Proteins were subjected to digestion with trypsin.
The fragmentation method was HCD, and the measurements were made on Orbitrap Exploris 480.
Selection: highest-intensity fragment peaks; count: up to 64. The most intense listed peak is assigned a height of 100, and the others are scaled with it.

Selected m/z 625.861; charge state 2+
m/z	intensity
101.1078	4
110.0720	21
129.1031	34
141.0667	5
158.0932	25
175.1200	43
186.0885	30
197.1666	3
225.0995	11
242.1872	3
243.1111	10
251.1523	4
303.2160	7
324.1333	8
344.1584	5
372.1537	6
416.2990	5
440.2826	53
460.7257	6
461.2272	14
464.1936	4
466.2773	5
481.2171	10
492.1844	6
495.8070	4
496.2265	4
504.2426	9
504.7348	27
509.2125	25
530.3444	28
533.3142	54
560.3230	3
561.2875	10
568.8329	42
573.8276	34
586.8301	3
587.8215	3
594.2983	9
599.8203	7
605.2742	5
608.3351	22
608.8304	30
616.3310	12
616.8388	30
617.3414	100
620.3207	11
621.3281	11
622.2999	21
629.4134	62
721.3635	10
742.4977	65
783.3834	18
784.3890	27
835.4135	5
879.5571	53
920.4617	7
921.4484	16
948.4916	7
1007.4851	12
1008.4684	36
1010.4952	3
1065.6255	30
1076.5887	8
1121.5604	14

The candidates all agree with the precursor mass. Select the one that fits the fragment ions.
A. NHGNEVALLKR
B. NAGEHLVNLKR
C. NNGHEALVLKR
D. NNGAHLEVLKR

Choice B (NAGEHLVNLKR). Matches (b and y ions) = 7 for A, 20 for B, 7 for C and 7 for D.

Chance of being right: 0.90
Ion assignments: {"101.1078": "K immonium", "110.0720": "H immonium", "158.0932": "a_2", "175.1200": "y_1", "186.0885": "b_2", "225.0995": "b_3-H2O", "243.1111": "b_3", "251.1523": "int. HL", "303.2160": "y_2", "324.1333": "int. GEH", "344.1584": "a_4", "372.1537": "b_4", "416.2990": "y_3", "440.2826": "y_7(2+)", "481.2171": "a_5", "492.1844": "b_5-NH3", "509.2125": "b_5", "530.3444": "y_4", "533.3142": "y_9(2+)", "560.3230": "y_10-NH3(2+)", "568.8329": "y_10(2+)", "605.2742": "b_6-NH3", "617.3414": "precursor-NH3(2+)", "622.2999": "b_6", "629.4134": "y_5", "721.3635": "b_7", "742.4977": "y_6", "835.4135": "b_8", "879.5571": "y_7", "948.4916": "b_9", "1065.6255": "y_9", "1076.5887": "b_10"}
Probably mixed in: KLSHYNVMTR, charge 2, m/z 624.83; its peaks: b_2 242.1872, b_4 466.2773, y_5 620.3207, y_6 783.3834, y_8 1007.4851